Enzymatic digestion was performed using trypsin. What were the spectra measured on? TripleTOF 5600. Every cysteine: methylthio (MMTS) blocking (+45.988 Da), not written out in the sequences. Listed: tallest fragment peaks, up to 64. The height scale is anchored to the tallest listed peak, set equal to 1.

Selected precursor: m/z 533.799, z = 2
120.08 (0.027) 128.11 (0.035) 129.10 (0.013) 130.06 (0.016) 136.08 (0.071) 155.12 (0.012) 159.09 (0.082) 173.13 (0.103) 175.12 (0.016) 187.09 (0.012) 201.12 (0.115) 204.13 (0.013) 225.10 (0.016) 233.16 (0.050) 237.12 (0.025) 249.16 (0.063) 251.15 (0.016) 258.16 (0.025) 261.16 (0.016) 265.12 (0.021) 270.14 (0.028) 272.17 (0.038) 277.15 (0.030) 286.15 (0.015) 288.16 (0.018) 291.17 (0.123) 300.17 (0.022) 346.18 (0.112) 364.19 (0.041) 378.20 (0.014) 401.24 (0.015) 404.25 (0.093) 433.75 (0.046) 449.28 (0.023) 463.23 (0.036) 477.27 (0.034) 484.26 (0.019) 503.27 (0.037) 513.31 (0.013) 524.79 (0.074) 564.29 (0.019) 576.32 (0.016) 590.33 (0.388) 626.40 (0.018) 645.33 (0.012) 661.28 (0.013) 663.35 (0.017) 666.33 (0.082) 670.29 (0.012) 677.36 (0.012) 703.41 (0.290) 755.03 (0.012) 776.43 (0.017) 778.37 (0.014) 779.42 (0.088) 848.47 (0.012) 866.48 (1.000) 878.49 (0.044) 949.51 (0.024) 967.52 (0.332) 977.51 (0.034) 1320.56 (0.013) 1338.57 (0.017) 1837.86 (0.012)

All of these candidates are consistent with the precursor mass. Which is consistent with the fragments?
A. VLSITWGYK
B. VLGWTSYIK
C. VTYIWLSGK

Select C (VTYIWLSGK). Matches among the b and y ions: 2 for A, 2 for B and 14 for C.

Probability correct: 0.99
Matched peaks: [(204.13, "y2+"), (291.17, "y3+"), (404.25, "y4+"), (590.33, "y5+"), (703.41, "y6+"), (866.48, "y7+"), (433.75, "y7++"), (967.52, "y8+"), (484.26, "y8++"), (201.12, "b2+"), (364.19, "b3+"), (477.27, "b4+"), (663.35, "b5+"), (776.43, "b6+"), (129.10, "y1-H2O+"), (848.47, "y7-H2O+"), (949.51, "y8-H2O+"), (346.18, "b3-H2O+"), (173.13, "a2+"), (449.28, "a4+"), (524.79, "prec-H2O++"), (237.12, "int TY-CO"), (249.16, "int YI-CO"), (265.12, "int TY"), (272.17, "int IW-CO"), (277.15, "int YI"), (300.17, "int IW"), (378.20, "int TYI"), (463.23, "int YIW"), (576.32, "int YIWL"), (136.08, "Y immonium"), (159.09, "W immonium")]